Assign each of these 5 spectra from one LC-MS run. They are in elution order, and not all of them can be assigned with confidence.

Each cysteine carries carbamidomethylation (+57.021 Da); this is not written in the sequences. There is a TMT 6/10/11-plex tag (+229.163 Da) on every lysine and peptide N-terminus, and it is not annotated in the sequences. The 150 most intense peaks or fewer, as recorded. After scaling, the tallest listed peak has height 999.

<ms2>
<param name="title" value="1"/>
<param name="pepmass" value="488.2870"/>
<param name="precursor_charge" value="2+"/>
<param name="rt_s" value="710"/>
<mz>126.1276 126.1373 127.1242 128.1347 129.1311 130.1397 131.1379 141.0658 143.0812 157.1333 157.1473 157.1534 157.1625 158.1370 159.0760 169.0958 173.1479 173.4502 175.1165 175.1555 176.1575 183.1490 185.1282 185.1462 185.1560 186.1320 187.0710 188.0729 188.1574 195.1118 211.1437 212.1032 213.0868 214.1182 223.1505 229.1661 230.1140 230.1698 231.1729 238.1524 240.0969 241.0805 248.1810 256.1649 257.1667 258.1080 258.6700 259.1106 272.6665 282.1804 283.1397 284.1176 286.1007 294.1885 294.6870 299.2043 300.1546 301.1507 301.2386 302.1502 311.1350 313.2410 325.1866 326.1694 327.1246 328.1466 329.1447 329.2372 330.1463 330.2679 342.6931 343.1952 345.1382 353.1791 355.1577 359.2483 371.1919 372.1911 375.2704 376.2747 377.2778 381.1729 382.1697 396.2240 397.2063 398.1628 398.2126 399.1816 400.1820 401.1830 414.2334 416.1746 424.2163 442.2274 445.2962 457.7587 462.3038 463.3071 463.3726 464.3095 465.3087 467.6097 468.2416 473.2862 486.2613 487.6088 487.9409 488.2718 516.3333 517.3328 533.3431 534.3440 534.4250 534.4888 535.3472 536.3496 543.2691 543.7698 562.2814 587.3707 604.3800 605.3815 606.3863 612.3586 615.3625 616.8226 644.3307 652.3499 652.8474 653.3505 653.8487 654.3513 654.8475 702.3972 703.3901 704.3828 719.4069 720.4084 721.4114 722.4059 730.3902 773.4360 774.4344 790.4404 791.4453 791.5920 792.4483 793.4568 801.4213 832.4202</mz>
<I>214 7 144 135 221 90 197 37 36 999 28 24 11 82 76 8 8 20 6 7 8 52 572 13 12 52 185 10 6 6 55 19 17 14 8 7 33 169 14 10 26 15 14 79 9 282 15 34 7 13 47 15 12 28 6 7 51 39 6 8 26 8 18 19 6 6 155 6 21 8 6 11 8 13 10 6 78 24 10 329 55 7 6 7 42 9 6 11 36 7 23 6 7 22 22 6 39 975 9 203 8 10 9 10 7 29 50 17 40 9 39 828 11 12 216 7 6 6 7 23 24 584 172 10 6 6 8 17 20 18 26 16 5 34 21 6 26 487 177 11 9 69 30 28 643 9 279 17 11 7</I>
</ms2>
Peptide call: no peptide assigned

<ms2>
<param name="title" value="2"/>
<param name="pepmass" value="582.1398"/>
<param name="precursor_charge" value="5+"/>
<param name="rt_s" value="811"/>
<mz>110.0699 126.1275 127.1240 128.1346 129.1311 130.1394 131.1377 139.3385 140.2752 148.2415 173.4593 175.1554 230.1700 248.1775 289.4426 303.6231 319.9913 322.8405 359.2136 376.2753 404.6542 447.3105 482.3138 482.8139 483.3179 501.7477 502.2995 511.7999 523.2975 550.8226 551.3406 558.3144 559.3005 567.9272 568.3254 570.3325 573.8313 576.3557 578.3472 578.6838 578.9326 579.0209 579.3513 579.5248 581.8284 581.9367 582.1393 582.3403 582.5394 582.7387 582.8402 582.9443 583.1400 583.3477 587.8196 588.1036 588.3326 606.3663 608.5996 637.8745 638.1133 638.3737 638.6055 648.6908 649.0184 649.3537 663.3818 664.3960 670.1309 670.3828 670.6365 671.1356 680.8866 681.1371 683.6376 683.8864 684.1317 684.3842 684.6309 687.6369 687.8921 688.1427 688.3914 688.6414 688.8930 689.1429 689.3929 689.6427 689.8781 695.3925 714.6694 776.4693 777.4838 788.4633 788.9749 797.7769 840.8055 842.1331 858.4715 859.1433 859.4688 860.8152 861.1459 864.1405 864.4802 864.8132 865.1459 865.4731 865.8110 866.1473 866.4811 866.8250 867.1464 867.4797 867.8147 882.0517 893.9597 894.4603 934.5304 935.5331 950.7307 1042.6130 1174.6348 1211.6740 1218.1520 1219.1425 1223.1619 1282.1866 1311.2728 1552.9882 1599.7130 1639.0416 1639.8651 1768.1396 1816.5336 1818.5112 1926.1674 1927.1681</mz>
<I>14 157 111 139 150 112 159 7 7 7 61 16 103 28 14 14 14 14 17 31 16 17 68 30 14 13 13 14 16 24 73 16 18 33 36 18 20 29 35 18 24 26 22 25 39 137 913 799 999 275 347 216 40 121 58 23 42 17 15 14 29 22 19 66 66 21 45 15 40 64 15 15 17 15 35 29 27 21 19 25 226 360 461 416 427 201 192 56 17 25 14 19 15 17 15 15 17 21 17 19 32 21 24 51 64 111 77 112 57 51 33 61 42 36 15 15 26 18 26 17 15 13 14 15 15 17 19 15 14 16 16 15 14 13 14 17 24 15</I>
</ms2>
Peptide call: no peptide assigned

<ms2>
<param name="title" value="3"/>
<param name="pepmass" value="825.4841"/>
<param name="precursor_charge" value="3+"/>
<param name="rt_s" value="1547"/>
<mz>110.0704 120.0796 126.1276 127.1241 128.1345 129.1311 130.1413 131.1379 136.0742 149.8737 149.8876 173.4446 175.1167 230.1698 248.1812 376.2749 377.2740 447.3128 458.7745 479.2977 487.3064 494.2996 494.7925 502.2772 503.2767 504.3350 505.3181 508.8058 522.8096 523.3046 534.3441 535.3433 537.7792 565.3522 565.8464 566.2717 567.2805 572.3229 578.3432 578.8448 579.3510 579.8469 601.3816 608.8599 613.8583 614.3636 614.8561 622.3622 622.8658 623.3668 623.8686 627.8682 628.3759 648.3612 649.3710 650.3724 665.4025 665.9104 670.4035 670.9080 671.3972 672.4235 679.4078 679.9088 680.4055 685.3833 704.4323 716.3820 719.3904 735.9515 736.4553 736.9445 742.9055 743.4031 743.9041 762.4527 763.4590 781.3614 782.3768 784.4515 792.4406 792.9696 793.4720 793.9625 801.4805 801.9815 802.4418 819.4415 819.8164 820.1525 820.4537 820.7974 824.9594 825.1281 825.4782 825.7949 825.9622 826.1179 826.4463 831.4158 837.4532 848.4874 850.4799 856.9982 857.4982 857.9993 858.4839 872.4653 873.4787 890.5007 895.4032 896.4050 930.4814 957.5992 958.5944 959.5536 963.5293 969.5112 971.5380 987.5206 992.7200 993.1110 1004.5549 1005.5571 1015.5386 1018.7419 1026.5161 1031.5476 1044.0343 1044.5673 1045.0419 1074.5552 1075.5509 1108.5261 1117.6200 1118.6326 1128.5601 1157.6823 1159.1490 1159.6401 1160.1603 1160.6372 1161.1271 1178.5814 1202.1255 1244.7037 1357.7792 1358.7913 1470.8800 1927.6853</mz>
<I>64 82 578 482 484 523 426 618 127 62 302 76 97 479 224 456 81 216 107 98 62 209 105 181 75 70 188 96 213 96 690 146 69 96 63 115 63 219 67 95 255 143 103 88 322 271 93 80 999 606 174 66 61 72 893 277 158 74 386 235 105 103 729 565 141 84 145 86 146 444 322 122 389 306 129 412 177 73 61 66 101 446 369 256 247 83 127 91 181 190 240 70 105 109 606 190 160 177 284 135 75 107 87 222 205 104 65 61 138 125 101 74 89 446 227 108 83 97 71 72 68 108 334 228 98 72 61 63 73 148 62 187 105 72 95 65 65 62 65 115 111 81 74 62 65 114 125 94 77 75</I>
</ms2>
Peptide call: no reliable match

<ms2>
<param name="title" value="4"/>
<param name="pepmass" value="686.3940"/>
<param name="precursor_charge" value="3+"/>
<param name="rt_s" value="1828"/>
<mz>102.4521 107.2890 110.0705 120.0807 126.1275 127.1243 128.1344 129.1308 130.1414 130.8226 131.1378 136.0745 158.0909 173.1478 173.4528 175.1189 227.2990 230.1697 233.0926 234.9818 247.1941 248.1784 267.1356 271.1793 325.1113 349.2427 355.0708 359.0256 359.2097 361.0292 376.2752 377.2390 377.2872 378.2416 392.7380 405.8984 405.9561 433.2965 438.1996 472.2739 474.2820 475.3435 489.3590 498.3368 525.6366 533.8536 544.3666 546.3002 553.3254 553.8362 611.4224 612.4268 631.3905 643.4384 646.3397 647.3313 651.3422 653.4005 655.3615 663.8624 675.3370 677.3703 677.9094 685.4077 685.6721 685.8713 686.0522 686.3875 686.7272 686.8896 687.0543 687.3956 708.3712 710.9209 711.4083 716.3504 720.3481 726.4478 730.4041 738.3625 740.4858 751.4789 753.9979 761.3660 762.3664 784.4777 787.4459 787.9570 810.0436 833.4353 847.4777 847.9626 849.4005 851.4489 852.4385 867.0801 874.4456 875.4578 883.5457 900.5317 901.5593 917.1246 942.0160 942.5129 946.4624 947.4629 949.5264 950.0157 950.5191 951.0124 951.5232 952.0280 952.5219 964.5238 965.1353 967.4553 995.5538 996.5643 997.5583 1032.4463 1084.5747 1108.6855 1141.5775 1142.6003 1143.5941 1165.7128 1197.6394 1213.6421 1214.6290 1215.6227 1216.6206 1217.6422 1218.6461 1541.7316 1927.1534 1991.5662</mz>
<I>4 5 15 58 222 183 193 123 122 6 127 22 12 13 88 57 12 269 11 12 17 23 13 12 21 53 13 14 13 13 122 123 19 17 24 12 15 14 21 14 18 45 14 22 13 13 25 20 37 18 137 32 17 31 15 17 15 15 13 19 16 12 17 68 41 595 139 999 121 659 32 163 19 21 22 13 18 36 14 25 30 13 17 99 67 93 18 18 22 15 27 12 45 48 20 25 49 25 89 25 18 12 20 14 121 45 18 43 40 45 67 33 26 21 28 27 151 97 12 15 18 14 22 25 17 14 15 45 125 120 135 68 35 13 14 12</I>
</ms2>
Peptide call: unidentified

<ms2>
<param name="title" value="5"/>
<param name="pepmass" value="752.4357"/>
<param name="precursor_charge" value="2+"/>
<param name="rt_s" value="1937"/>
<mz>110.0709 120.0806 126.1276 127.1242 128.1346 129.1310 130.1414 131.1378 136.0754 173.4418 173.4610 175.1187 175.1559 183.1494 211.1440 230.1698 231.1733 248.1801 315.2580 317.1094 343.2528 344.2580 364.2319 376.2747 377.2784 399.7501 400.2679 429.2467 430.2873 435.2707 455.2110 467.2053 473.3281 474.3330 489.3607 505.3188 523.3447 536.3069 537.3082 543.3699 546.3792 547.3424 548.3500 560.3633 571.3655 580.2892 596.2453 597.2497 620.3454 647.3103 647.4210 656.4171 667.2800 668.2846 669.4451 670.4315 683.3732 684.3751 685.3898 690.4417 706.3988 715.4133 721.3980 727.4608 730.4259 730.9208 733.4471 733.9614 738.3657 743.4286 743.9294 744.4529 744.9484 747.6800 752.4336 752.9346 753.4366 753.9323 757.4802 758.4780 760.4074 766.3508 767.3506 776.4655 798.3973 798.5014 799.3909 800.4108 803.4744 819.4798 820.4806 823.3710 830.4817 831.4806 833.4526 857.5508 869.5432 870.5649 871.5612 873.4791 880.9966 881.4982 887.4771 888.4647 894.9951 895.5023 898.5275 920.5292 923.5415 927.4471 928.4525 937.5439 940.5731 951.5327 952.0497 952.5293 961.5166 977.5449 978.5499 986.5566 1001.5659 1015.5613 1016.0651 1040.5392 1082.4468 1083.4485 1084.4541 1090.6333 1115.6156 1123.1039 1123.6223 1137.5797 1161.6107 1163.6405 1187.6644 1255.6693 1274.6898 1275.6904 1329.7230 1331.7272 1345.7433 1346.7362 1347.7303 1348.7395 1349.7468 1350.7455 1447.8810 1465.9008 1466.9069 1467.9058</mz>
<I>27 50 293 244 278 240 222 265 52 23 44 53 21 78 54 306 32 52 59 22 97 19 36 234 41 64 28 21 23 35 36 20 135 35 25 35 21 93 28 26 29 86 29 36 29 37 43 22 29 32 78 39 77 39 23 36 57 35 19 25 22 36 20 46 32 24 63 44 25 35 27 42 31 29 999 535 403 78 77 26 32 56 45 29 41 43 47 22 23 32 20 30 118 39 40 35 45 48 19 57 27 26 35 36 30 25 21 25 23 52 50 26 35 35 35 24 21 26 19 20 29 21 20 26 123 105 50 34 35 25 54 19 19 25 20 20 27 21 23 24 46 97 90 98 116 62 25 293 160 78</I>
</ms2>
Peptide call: unidentified

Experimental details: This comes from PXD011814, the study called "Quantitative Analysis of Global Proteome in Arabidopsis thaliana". The material is from Arabidopsis thaliana. Quantitative proteomics of Arabidopsis thaliana seedlings comparing the gr1 mutant with wild type. Samples were TMT 6-plex labelled, pooled and fractionated by high pH reverse-phase HPLC, so each run is one fraction of the mixed sample. Conditions of this sample: material: seedling. Proteolysis was carried out with trypsin. The spectra come from Q Exactive, and fragmentation was by HCD.